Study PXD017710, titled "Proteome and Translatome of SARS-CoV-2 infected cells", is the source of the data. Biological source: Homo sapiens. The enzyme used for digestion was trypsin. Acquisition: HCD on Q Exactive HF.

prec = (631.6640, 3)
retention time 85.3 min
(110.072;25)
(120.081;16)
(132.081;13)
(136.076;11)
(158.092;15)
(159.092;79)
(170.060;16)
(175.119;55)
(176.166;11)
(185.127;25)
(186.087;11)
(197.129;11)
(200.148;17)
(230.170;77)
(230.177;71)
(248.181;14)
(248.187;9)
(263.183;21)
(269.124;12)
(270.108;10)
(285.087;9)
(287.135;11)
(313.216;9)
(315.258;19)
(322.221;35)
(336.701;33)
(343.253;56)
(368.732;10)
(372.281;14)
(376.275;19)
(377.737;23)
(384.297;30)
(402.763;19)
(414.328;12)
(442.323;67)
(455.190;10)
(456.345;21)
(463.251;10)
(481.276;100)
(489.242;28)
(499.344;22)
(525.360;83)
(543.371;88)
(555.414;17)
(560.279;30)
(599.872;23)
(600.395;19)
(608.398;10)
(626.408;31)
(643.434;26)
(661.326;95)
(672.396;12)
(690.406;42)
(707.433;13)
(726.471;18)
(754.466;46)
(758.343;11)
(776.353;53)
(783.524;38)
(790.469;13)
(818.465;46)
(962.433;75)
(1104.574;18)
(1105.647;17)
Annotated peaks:
- y1 +R, 175.119
- y4 +GQE, 489.242
- y5 +A, 560.279
- y6 +T, 661.326
- y7 +D, 776.353
- y8 +W, 962.433
- b1 +(+229.16)-L, 343.253
- b2 +V, 442.323
- b3 +T, 543.371
- b4 +M(+15.99), 690.406
- b5 +Q, 818.465
- y1-NH3, 158.092
- y2-NH3, 287.135
- y7-H2O, 758.343
- b3-H2O, 525.360
- b4-CH4SO, 626.408
- b4-H2O, 672.396
- b5-CH4SO, 754.466
- a1, 315.258
- a2, 414.328
- a5, 790.469
- internal GQ, 186.087
- W immonium, 159.092
- whole tag, 230.170
Hits: {"(+229.16)-LVTM(+15.99)QIWDTAGQER": 0.99}
PTMs: a TMT 6/10/11-plex tag on the N-terminus and oxidation on M4
Molecular formula: C79[13C]4H134N21[15N]O26S
Monoisotopic mass: 1891.9665 Da
Precursor error: +1.9 ppm
Intensity explained: 56%
Bonds covered: 11 of 13
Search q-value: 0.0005
Precursor neutral mass: 1891.970 Da
Residues whose order the peaks leave open: G11-E13